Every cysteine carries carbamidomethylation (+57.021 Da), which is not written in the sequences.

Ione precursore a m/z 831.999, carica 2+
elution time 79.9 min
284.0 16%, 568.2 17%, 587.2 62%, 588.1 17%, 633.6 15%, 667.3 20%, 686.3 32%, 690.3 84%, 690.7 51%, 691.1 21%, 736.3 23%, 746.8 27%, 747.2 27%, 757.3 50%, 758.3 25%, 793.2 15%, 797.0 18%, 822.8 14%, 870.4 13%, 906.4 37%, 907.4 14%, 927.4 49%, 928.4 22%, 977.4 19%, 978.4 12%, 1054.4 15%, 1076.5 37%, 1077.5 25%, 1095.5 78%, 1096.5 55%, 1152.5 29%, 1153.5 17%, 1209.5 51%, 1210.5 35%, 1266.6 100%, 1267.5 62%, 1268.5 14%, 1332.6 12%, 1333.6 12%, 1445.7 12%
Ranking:
1. VAIIGGGPAGLAVGQALAK (near certain)
PTMs: none
Formula: C75H131N21O21
Calculated mass: 1661.9828 Da
Cleavages seen: 13 of 18
Observed mass: 1661.983 Da
Explained peaks: b3 284.0, b7 568.2, y6 587.2, y6 M+1 588.1, y15++ 633.6, y7 686.3, y16++ 690.3, b9 736.3, y17++ 746.8, y8 757.3, y8 M+1 758.3, b10 793.2, parent-H2O++ 822.8, y9 870.4, b11 906.4, b11 M+1 907.4, y10 927.4, y10 M+1 928.4, b12 977.4, b12 M+1 978.4, b13 1076.5, b13 M+1 1077.5, y12 1095.5, y12 M+1 1096.5, y13 1152.5, y13 M+1 1153.5, y14 1209.5, y14 M+1 1210.5, y15 1266.6, y15 M+1 1267.5, b16 1332.6, b16 M+1 1333.6, b17 1445.7

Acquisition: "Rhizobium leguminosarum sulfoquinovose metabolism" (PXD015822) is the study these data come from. Derived from Rhizobium cf. leguminosarum. Experimental condition: material: whole cell lysate; treatment: sulfoquinovose. The proteins underwent trypsin digestion. Tandem mass spectra were obtained on LTQ Orbitrap Elite by means of CID fragmentation. Low-resolution MS/MS; allow 0.5 m/z on fragment masses.